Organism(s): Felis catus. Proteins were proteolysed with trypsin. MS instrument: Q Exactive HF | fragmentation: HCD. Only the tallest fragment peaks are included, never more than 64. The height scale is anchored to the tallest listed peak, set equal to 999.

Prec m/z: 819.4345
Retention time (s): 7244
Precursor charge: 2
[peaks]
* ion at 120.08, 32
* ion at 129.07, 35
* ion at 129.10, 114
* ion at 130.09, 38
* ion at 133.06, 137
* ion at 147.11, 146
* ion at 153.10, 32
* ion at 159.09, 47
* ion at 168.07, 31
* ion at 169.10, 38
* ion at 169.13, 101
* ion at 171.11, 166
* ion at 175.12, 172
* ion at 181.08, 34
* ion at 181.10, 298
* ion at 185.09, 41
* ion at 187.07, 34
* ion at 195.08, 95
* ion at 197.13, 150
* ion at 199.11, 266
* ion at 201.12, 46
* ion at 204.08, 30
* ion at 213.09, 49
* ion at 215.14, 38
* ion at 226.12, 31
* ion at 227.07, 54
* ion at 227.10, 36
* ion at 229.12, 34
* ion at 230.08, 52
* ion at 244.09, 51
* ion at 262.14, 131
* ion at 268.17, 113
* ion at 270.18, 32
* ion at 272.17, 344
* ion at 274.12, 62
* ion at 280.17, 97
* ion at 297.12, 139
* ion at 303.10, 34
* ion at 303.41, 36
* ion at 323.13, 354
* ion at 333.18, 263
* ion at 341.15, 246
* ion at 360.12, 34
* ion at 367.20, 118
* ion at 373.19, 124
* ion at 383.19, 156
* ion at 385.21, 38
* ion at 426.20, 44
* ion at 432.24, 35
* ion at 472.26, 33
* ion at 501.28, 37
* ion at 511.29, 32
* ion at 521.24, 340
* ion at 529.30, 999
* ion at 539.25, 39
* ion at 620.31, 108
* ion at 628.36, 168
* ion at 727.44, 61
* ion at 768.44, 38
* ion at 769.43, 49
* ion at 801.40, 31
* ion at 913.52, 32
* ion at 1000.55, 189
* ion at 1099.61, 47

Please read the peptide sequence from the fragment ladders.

Precursor at m/z 819.4345 and 2+, hence neutral mass 1636.854 Da.

y ladder (C-terminus first), start = water + proton (19.018):
y1 147.11: +128.09 = K
y2 262.14: +115.03 = D
y3 333.18: +71.04 = A
y4 432.24: +99.06 = V
y5 529.30: +97.06 = P
y6 628.36: +99.06 = V
y7 727.44: +99.08 = V
y8 913.52: +186.08 = W
y9 1000.55: +87.03 = S
y10 1099.61: +99.06 = V
From the end of the y ladder to the whole peptide (MH+): 538.25 = a gap, left open

Series: b; read from: N-terminus; start: a proton (1.007):
b2 213.09: +212.08 = tentatively D + P, order unknown
b3 341.15: +128.06 = Q
b5 539.25: +198.10 = tentatively P + T, order unknown

So far the sequence reads [212.08 Da]Q[198.10 Da]VSWVVPVADK, with masses in place of the unread parts.

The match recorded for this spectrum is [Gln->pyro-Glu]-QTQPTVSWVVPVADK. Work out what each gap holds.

212.08: [Gln->pyro-Glu]-QT, 212.080 by calculation
198.10: PT, 198.100 by calculation
Whole peptide: calculated 1636.846 Da, measured 1636.854.

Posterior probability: 99%
Annotation:
ion	m/z
y1	147.11
y2	262.14
y3	333.18
y4	432.24
y5	529.30
y6	628.36
y7	727.44
y8	913.52
y9	1000.55
y10	1099.61
b2	213.09
b3	341.15
b5	539.25
y1-H2O	129.10
y1-NH3	130.09
y5-H2O	511.29
b2-H2O	195.08
b3-H2O	323.13
b5-H2O	521.24
b6-H2O	620.31
a2	185.09
int. VP-CO	169.13
int. VA	171.11
int. PT-H2O	181.10
int. AD	187.07
int. VP	197.13
int. PT	199.11
int. TV	201.12
int. QP	226.12
int. PVA	268.17
int. SW	274.12
int. VSW	373.19
int. PVAD	383.19
imm W	159.09